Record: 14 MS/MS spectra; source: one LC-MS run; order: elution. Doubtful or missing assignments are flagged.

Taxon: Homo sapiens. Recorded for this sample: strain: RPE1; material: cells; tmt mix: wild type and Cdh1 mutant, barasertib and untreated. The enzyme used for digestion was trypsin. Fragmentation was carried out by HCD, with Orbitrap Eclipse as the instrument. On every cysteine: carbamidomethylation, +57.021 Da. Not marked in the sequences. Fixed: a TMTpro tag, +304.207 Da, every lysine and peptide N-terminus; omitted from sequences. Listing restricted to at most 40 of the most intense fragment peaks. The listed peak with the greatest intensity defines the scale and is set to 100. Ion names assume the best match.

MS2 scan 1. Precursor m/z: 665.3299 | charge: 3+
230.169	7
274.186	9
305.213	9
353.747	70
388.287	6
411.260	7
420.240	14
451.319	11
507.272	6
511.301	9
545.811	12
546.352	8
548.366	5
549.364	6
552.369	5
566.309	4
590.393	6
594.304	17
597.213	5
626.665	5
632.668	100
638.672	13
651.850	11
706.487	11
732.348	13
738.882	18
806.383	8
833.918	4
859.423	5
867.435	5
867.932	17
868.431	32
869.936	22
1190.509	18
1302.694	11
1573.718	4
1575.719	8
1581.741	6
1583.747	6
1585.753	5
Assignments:
- 451.319: y1
- 706.487: y3
- 353.747: y3(2+)
- 411.260: y4(2+)
- 511.301: y6(2+)
- 420.240: b1
- 507.272: b2
- 594.304: b3
- 806.383: b5
- 590.393: y2-17
- 545.811: y7-98(2+)
- 1302.694: y9-98
- 651.850: y9-98(2+)
- 738.882: y11-98(2+)
- 1190.509: b9-98
- 566.309: a3
- 632.668: p-98(3+)
- 305.213: whole tag
Putative peptide: DSSPDS(ph)AEDVRK [0.99]
PTMs: phosphorylation on S6; Mass error: +1.4 ppm; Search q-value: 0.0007; Order not shown by the fragments: P4-D5, A7-E8, V10-R11

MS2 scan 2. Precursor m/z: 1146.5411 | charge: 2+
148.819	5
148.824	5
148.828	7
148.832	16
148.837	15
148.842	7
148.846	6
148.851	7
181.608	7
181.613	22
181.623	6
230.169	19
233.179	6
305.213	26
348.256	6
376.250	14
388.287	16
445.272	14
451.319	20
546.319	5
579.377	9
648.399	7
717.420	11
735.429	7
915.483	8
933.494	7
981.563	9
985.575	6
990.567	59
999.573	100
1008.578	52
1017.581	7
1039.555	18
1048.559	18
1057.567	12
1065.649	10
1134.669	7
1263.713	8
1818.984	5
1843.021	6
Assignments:
- 451.319: y1
- 579.377: y2
- 376.250: b1
- 648.399: y3-98
- 735.429: y4-98
- 445.272: b2-98
- 546.319: b3-98
- 1065.649: b5-98
- 348.256: a1
- 305.213: whole tag
Putative peptide: AS(ph)TSKS(ph)ESS(ph)QK [0.50]; else AST(ph)SKS(ph)ESS(ph)QK [0.10]; else AS(ph)TS(ph)KSESS(ph)QK [0.10]; else ASTS(ph)KS(ph)ESS(ph)QK [0.10]
The site of the modification is ambiguous.

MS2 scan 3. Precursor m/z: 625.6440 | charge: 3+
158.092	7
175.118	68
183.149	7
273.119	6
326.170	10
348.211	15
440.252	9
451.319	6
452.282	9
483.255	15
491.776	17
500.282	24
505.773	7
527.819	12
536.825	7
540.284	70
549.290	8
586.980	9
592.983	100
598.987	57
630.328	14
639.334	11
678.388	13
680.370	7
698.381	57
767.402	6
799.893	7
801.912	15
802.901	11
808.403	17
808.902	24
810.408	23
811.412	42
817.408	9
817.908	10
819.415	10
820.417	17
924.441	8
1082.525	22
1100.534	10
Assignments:
- 175.118: y1
- 500.282: y4
- 698.381: y6
- 452.282: b1
- 348.211: b3(2+)
- 440.252: b5(2+)
- 505.773: b6(2+)
- 158.092: y1-17
- 273.119: y2-17
- 483.255: y4-17
- 680.370: y6-18
- 767.402: y7-98
- 1082.525: y10-98
- 678.388: b3-17
- 540.284: b7-98(2+)
- 639.334: b9-98(2+)
- 801.912: b12-98(2+)
- 592.983: p-98(3+)
- 326.170: int(PLD)
Putative peptide: FSRPSMS(ph)PTPLDR [0.99]
PTMs: phosphorylation on S7; Mass error: +1.0 ppm; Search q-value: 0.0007; Order not shown by the fragments: S2-R3, P4-S5, P8-T9, P10-D12

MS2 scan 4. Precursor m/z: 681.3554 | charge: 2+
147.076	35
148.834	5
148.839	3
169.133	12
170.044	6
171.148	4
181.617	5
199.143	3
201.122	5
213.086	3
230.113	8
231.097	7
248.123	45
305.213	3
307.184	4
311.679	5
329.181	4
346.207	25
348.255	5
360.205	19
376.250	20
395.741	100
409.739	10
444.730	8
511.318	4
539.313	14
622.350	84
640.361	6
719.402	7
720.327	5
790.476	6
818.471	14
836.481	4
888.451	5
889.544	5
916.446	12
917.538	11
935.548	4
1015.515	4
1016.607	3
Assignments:
- 147.076: y1
- 248.123: y2
- 376.250: b1
- 539.313: b2
- 720.327: b3
- 916.446: b5
- 1015.515: b6
- 230.113: y2-18
- 231.097: y2-17
- 329.181: y3-18
- 622.350: b3-98
- 719.402: b4-98
- 818.471: b5-98
- 917.538: b6-98
- 1016.607: b7-98
- 348.255: a1
- 511.318: a2
- 888.451: a5
- 171.148: int(VV-28)
- 199.143: int(VV)
- 201.122: int(VT)
- 305.213: whole tag
Putative peptide: AYT(ph)PVVVTQ [0.99]
PTMs: phosphorylation on T3; Mass error: -0.1 ppm; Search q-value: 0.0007; Order not shown by the fragments: P4-V5

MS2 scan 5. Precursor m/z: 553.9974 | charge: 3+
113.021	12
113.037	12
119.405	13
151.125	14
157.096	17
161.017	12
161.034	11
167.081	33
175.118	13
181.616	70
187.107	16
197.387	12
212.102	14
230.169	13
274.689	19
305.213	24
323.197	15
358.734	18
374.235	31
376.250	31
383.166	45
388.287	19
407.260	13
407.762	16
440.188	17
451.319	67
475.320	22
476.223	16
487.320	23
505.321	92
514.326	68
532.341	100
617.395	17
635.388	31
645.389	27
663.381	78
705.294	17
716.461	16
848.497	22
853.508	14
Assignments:
- 451.319: y1
- 274.689: y2(2+)
- 617.395: y3
- 716.461: y4
- 358.734: y4(2+)
- 407.260: y5(2+)
- 376.250: b1
- 475.320: b2
- 532.341: b3
- 663.381: b4
- 514.326: b3-18
- 635.388: a4
- 157.096: int(VG)
- 167.081: int(S(-h2o)P)
- 305.213: whole tag
Putative peptide: AVGMPSPVS(-h2o)PK [0.90]
PTMs: dehydration on S9; Mass error: +1.7 ppm; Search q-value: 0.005; Order not shown by the fragments: P5-S6

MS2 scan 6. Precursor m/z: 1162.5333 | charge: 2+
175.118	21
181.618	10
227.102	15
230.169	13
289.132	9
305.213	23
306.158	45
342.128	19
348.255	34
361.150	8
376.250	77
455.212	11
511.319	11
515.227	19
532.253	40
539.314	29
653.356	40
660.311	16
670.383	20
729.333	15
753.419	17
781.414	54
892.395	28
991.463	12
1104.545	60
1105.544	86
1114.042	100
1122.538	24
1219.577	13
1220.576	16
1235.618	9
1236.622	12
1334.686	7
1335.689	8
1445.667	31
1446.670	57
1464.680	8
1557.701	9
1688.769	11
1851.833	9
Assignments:
- 175.118: y1
- 306.158: y2
- 532.253: y4
- 660.311: y5
- 376.250: b1
- 539.314: b2
- 653.356: b3
- 781.414: b4
- 1122.538: b7
- 1235.618: b8
- 1334.686: b9
- 289.132: y2-17
- 515.227: y4-17
- 729.333: y6-98
- 892.395: y7-98
- 991.463: y8-98
- 1219.577: y10-98
- 1445.667: y12-98
- 348.255: a1
- 511.319: a2
- 753.419: a4
- 227.102: int(PE)
- 342.128: int(PED)
- 455.212: int(PEDL)
- 305.213: whole tag
- 1220.576: y10-98+i
- 1236.622: b8+i
- 1335.689: b9+i
Putative peptide: AYNQPEDLVYS(ph)QPEMR [0.99]
PTMs: phosphorylation on S11; Mass error: +0.2 ppm; Order not shown by the fragments: P5-D7, Y10-S11, P13-E14

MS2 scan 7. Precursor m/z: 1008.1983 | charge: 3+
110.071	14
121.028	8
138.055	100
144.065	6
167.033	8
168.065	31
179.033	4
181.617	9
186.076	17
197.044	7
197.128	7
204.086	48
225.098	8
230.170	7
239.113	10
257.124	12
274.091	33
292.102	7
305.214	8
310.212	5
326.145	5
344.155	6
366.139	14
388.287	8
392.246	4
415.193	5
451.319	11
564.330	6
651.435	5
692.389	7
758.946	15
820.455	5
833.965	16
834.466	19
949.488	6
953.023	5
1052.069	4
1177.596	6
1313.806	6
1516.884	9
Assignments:
- 257.124: y2
- 344.155: y3
- 415.193: y4
- 392.246: b1
- 564.330: b3
- 692.389: b4
- 949.488: b6
- 1177.596: b8
- 833.965: b10(2+)
- 239.113: y2-18
- 326.145: y3-18
- 310.212: int(PVI)
- 110.071: Imm-H
- 305.214: whole tag
- 834.466: b10(2+)+i
Putative peptide: STAQQELDGKPASPT(ph)PVIVASHT [0.50]; else STAQQELDGKPAS(ph)PTPVIVASHT [0.35]
The site of the modification is ambiguous.

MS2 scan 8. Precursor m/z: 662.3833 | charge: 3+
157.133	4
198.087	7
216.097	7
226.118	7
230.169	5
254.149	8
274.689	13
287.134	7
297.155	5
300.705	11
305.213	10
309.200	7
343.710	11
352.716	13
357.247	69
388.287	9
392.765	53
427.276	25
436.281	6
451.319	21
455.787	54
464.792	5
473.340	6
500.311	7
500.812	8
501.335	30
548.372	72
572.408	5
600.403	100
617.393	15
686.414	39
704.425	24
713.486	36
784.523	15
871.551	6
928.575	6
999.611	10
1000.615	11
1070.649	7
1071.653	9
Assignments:
- 451.319: y1
- 548.372: y2
- 274.689: y2(2+)
- 501.335: b2
- 600.403: b3
- 713.486: b4
- 784.523: b5
- 871.551: b6
- 928.575: b7
- 999.611: b8
- 1070.649: b9
- 617.393: y3-98
- 309.200: y3-98(2+)
- 704.425: y4-98
- 352.716: y4-98(2+)
- 473.340: a2
- 572.408: a3
- 198.087: int(ASG-18)
- 216.097: int(ASG)
- 287.134: int(ASGA)
- 305.213: whole tag
- 1000.615: b8+i
- 1071.653: b9+i
Putative peptide: PVVLASGAALSS(ph)PK [0.98]
PTMs: phosphorylation on S12; Mass error: +1.3 ppm; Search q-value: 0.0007; Order not shown by the fragments: P1-V2, L10-S12

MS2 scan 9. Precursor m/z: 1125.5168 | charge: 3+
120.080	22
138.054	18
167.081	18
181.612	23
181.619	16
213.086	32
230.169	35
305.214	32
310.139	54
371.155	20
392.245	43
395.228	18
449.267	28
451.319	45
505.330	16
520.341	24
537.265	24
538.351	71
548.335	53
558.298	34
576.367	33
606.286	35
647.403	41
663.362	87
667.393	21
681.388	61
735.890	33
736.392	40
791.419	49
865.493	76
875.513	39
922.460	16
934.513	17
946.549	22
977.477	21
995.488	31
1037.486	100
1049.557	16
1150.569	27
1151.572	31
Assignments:
- 451.319: y1
- 538.351: y2
- 667.393: y3
- 865.493: y5
- 392.245: b1
- 449.267: b2
- 548.335: b3
- 663.362: b4
- 791.419: b5
- 922.460: b6
- 1037.486: b7
- 1150.569: b8
- 934.513: y6-98
- 735.890: y11-98(2+)
- 520.341: a3
- 213.086: int(PD)
- 310.139: int(PPD)
- 537.265: int(PPDLN)
- 120.080: Imm-F
- 305.214: whole tag
- 736.392: y11-98(2+)+i
- 1151.572: b8+i
Putative peptide: SGVDQMDLFGDM(ox)STPPDLNS(ph)PTESK selected as M+2 [0.85]
PTMs: oxidation on M12 and phosphorylation on S20; Order not shown by the fragments: F9-S20, P21-T22

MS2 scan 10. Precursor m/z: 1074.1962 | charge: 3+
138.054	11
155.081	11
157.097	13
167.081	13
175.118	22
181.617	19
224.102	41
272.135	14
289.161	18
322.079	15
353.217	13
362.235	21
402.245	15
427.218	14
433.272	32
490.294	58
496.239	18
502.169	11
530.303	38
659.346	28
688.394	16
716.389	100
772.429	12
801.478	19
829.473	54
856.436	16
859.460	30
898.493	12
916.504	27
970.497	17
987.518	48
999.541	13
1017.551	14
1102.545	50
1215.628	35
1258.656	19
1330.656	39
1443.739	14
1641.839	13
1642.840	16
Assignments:
- 175.118: y1
- 289.161: y2
- 402.245: y3
- 530.303: y4
- 659.346: y5
- 772.429: y6
- 859.460: y7
- 987.518: y8
- 1102.545: y9
- 1215.628: y10
- 1330.656: y11
- 1443.739: y12
- 1641.839: y14
- 362.235: b1
- 433.272: b2
- 490.294: b3
- 716.389: b5
- 829.473: b6
- 916.504: b7
- 1017.551: b8
- 1258.656: b11
- 272.135: y2-17
- 970.497: y8-17
- 898.493: b7-18
- 999.541: b8-18
- 688.394: a5
- 801.478: a6
- 155.081: int(GP)
- 322.079: int(PGS(ph))
- 427.218: int(PELS)
- 1642.840: y14+i
Putative peptide: GAGPELSTGPSPGS(ph)PTLDIDQSIEQLNR [0.90]; else GAGPELSTGPS(ph)PGSPTLDIDQSIEQLNR [0.05]
The site of the modification is ambiguous.
PTMs: phosphorylation on S14; Mass error: +1.4 ppm; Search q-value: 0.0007; Order not shown by the fragments: P4-E5, G9-S11, P12-S14, P15-T16

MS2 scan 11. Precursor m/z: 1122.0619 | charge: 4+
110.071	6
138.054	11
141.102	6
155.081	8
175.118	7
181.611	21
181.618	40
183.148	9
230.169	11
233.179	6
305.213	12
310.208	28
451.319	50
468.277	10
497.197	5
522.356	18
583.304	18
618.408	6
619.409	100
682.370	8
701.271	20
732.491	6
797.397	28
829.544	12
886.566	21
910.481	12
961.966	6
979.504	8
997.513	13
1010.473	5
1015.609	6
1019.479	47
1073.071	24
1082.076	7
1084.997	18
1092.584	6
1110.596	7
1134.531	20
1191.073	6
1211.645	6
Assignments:
- 451.319: y1
- 522.356: y2
- 619.409: y3
- 310.208: y3(2+)
- 732.491: y4
- 829.544: y5
- 886.566: y6
- 1015.609: y7
- 468.277: b1
- 583.304: b2
- 682.370: b3
- 797.397: b4
- 910.481: b5
- 997.513: b6
- 1110.596: b7
- 1211.645: b8
- 961.966: b14(2+)
- 1019.479: b15(2+)
- 1084.997: b16(2+)
- 1134.531: b17(2+)
- 1191.073: b18(2+)
- 979.504: b6-18
- 1092.584: b7-18
- 1010.473: b15-18(2+)
- 155.081: int(GP)
- 110.071: Imm-H
- 305.213: whole tag
Putative peptide: YDVDLSLTTQDTEHDMVISTSPSGGSEADIEGPLPAK selected as M+1 [0.99]
PTMs: only the fixed ones; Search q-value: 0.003; Order not shown by the fragments: T9-H14, S19-I30

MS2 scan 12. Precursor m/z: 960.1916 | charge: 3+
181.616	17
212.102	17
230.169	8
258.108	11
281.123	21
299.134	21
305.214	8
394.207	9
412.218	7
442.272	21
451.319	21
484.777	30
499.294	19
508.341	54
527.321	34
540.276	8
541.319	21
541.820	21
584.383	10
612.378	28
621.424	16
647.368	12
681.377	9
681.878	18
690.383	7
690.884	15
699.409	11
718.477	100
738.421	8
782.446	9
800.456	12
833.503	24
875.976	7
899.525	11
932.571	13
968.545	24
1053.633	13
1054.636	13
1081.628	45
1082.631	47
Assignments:
- 451.319: y1
- 508.341: y2
- 621.424: y3
- 718.477: y4
- 833.503: y5
- 932.571: y6
- 442.272: b1
- 499.294: b2
- 612.378: b3
- 699.409: b4
- 800.456: b5
- 899.525: b6
- 782.446: b5-18
- 968.545: b7-98
- 484.777: b7-98(2+)
- 1081.628: b8-98
- 541.319: b8-98(2+)
- 690.383: b11-98(2+)
- 584.383: a3
- 212.102: int(PN)
- 258.108: int(QE)
- 281.123: int(PNS-18)
- 299.134: int(PNS)
- 412.218: int(LPNS)
- 540.276: int(PNSLQ)
- 305.214: whole tag
- 541.820: b8-98(2+)+i
- 1082.631: b8-98+i
Putative peptide: HGISTVS(ph)LPNSLQEVVDPLGK [0.99]
PTMs: phosphorylation on S7; Mass error: +1.1 ppm; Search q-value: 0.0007; Order not shown by the fragments: S7-V15

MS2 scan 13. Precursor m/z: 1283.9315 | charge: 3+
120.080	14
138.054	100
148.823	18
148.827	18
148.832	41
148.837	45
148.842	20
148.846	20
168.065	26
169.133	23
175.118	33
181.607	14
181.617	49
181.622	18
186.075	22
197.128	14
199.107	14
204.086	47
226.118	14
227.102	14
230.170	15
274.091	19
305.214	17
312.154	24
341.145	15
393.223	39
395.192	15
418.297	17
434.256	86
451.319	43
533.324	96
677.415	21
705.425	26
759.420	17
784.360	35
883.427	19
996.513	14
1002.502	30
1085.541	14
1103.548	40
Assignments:
- 175.118: y1
- 393.223: y3
- 784.360: y6
- 883.427: y7
- 996.513: y8
- 434.256: b1
- 533.324: b2
- 759.420: b4
- 1002.502: b6
- 1103.548: b7
- 1085.541: b7-18
- 312.154: int(PVD)
- 341.145: int(PEN)
- 120.080: Imm-F
- 305.214: whole tag
Putative peptide: EVPENETPVDT(ph)NLIELDTNDDDIVFEDFAR selected as M+1 [0.40]; else EVPENETPVDTNLIELDT(ph)NDDDIVFEDFAR selected as M+1 [0.35]; else EVPENET(ph)PVDTNLIELDTNDDDIVFEDFAR selected as M+1 [0.10]
The site of the modification is ambiguous.

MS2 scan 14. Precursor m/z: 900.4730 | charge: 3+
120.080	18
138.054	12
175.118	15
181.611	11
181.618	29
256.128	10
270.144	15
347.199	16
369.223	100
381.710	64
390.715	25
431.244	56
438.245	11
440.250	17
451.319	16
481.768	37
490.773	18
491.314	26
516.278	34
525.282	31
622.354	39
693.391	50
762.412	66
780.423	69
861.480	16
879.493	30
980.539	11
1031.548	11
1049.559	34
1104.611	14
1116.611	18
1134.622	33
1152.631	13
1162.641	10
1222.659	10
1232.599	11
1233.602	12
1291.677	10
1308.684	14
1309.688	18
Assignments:
- 175.118: y1
- 369.223: y3
- 1232.599: y12
- 491.314: b2
- 622.354: b3
- 693.391: b4
- 780.423: b5
- 879.493: b6
- 980.539: b7
- 438.245: y4-98
- 525.282: y5-98
- 1134.622: y12-98
- 1308.684: y14-98
- 762.412: b5-18
- 861.480: b6-18
- 1049.559: b8-18
- 1162.641: b9-18
- 256.128: int(SPA)
- 1233.602: y12+i
- 1309.688: y14-98+i
Putative peptide: SVMASVTSLLSSPASAAVLSS(ph)PPR [0.95]
PTMs: phosphorylation on S21; Mass error: +1.3 ppm; Order not shown by the fragments: S1-V2, S8-S12, P13-S21